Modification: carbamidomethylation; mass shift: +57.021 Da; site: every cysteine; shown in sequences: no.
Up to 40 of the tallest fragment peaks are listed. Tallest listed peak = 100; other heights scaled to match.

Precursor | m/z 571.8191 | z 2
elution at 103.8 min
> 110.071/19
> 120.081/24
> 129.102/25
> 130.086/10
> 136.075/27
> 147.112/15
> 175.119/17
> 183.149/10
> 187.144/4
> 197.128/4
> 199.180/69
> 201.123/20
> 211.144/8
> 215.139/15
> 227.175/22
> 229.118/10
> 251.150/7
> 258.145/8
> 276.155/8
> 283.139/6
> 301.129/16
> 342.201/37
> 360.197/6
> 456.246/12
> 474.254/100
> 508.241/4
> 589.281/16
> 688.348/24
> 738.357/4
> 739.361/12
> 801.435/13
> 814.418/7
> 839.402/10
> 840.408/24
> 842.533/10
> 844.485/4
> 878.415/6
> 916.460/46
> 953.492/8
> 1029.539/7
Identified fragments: none
Candidates, best first: none found
Neutral mass: 1141.624 Da

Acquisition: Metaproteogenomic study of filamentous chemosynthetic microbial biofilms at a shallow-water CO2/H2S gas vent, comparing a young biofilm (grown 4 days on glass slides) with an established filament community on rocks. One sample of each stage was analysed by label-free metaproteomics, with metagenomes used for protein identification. Digestion: trypsin.